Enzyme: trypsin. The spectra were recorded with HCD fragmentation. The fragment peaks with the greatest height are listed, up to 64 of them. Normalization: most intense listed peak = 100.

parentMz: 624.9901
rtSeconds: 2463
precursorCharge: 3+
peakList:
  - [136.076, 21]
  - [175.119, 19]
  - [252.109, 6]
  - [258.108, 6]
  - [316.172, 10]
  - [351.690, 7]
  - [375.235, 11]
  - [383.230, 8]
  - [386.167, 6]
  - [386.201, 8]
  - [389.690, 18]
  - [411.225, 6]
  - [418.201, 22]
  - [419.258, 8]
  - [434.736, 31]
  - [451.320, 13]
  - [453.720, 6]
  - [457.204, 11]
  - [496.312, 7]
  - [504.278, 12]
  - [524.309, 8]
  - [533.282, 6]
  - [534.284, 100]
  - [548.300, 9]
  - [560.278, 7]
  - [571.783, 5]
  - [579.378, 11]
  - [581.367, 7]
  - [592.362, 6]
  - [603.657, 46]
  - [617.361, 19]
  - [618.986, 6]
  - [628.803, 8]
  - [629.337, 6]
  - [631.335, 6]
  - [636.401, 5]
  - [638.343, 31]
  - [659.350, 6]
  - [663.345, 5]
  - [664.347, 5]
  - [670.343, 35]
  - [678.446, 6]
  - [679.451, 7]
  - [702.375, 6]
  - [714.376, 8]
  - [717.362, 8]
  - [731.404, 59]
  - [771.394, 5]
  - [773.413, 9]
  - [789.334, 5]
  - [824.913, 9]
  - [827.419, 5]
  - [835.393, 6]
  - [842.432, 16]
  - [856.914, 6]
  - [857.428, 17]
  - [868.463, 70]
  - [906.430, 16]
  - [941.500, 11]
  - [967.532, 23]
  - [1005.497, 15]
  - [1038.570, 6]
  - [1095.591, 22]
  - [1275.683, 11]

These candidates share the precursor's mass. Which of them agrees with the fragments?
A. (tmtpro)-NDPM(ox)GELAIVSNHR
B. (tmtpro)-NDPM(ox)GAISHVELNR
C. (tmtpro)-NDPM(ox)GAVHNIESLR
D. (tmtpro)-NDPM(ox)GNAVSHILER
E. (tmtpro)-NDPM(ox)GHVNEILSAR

C

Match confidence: 0.99
Labelled peaks: y1 175.119, int HN 252.109, y3 375.235, b1 419.258, y7 2+ 434.736, y4 504.278, b2 534.284, y10 2+ 548.300, b8 2+ 571.783, parent-CH4SO 3+ 603.657, y5 617.361, parent-H2O 3+ 618.986, b9 2+ 628.803, b3 631.335, y12-CH4SO 2+ 638.343, y12 2+ 670.343, y6-NH3 714.376, y6 731.404, b5-CH4SO 771.394, b5 835.393, b6-CH4SO 842.432, y7 868.463, b6 906.430, b7-CH4SO 941.500, y8 967.532, b7 1005.497, y9 1038.570, y10 1095.591, y12-CH4SO 1275.683